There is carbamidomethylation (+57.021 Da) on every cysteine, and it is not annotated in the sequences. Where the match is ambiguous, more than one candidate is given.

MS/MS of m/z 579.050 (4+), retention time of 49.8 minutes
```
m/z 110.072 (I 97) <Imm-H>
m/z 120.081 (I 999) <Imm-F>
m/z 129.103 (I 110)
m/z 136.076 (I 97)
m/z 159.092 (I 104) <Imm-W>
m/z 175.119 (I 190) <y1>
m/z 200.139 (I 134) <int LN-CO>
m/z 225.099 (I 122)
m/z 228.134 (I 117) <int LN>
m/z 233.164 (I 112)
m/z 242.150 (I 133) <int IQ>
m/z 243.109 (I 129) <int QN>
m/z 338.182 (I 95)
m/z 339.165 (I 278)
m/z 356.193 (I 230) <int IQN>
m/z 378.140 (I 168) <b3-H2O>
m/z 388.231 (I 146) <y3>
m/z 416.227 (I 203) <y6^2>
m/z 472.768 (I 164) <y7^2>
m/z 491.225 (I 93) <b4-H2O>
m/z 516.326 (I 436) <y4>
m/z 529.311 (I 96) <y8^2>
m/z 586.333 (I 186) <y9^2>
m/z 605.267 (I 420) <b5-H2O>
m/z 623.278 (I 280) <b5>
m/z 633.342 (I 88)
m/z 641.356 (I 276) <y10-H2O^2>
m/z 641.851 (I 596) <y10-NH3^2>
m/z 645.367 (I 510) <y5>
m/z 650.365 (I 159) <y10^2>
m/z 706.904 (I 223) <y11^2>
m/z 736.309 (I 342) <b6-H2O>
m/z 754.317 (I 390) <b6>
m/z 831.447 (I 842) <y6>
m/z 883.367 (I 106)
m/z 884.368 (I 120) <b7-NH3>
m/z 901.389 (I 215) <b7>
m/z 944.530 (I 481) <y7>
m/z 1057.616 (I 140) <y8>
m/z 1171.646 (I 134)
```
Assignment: EEHLNMFIQNLLWEKNVR 99%
Mods: none | Calculated monoisotopic mass: 2312.1736 Da | Cleavages seen: 12 of 17

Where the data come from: The sample comes from Homo sapiens. Proteolysis was carried out with trypsin. Note that fragmentation was by HCD.